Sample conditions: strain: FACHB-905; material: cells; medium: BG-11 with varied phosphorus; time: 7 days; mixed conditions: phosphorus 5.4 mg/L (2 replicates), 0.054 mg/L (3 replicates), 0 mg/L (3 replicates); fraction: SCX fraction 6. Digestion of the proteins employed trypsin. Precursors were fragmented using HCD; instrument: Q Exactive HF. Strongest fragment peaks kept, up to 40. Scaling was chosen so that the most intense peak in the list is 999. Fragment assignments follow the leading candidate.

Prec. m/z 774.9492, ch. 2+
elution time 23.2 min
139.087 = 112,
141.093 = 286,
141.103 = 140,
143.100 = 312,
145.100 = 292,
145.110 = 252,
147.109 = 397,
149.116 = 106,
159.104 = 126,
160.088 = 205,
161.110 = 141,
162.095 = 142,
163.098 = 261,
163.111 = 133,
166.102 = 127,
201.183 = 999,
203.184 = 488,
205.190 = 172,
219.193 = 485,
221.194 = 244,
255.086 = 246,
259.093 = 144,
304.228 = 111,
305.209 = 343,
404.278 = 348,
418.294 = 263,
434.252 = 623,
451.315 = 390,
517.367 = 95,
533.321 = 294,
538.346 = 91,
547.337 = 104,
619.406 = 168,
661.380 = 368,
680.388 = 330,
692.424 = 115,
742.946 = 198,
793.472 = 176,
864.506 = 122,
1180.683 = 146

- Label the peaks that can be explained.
  451.32: y1 | 538.35: y2 | 434.25: b1 | 533.32: b2 | 680.39: b3 | 793.47: b4 | 864.51: b5 | 692.42: y4-CH4SO | 742.95: precursor-CH4SO 2+ | 305.21: whole tag

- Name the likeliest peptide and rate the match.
  [+304.2054]-EVFIAM[+15.9949]SK[+304.2054] (confidence 0.99)

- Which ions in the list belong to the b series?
  b1, b2, b3, b4 and b5.

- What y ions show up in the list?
  y1 and y2.